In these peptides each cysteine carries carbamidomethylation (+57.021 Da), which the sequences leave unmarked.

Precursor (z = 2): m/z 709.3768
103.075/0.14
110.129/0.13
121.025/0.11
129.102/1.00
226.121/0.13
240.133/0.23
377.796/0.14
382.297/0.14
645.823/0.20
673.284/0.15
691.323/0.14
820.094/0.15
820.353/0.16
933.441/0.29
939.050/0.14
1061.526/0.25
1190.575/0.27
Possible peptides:
- KVEKLEQQCQK [0.99]
Elemental formula: C59H104N18O20S; Mass error: -0.3 ppm; Cleavages seen: 5 of 10; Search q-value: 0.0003; Species: Homo sapiens; Measured neutral mass: 1416.739 Da
Assigned peaks:
103.075/0.14 (unassigned)
110.129/0.13 (unassigned)
121.025/0.11 (unassigned)
129.102/1.00 (y1-H2O+)
226.121/0.13 (unassigned)
240.133/0.23 (unassigned)
377.796/0.14 (unassigned)
382.297/0.14 (unassigned)
645.823/0.20 (unassigned)
673.284/0.15 (unassigned)
691.323/0.14 (y5+)
820.094/0.15 (unassigned)
820.353/0.16 (y6+)
933.441/0.29 (y7+)
939.050/0.14 (unassigned)
1061.526/0.25 (y8+)
1190.575/0.27 (y9+)

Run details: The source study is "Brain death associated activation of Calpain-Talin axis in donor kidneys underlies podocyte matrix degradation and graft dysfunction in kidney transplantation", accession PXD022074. Organism(s): Homo sapiens. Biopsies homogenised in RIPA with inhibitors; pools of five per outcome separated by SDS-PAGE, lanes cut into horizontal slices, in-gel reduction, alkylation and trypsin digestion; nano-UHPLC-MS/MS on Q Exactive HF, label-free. Sample details: run type: fraction series; material: kidney cortex biopsy, pooled; fraction: gel slice 10. Digested with trypsin. Spectra from Q Exactive HF.